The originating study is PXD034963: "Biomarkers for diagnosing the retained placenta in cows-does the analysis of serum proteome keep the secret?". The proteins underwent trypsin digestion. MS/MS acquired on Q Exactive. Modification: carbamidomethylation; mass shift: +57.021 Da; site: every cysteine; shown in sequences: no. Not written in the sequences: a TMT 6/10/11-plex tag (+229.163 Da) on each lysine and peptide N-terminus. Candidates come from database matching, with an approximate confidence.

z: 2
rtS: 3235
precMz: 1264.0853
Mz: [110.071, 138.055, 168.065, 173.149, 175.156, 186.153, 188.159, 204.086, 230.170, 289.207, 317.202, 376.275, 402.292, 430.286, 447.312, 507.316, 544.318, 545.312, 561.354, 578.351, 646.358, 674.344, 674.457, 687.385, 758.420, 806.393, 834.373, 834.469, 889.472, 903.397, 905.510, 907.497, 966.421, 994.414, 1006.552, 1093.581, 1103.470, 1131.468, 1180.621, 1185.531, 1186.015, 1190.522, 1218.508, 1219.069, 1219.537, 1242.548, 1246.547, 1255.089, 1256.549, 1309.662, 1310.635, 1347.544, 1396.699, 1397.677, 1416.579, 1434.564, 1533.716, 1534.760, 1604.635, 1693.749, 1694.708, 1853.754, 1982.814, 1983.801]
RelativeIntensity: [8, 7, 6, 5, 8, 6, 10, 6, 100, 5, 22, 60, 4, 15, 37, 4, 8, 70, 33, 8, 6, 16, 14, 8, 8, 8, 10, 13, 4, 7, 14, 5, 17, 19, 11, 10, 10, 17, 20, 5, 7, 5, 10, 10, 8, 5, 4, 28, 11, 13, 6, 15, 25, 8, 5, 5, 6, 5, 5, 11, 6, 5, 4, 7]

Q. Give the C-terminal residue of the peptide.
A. That is lysine (K).

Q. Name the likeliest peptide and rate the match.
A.
- SLDECCHSESSTACLNAK (confidence 99%)

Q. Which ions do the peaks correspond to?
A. 376.275 is y1, 447.312 is y2, 561.354 is y3, 834.469 is y5, 905.510 is y6, 1006.552 is y7, 1093.581 is y8, 1180.621 is y9, 1309.662 is y10, 1396.699 is y11, 317.202 is b1, 430.286 is b2, 545.312 is b3, 994.414 is b6, 1131.468 is b7, 1218.508 is b8, 1347.544 is b9, 1434.564 is b10, 1416.579 is b10-H2O, 1604.635 is b12-H2O, 289.207 is a1, 402.292 is a2, 966.421 is a6, 1255.089 is parent-H2O^2, 110.071 is Imm-H, 230.170 is whole tag

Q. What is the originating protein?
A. Vitamin D-binding protein (GC, Q3MHN5), residues 370 to 387; it is shared, with other genes numbering 1.

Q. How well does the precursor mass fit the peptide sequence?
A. Error in ppm: +0.2 (calculated m/z 1264.0850).

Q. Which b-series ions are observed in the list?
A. b1, b2, b3, b6, b7, b8, b9 and b10.

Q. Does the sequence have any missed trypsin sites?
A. No missed cleavages.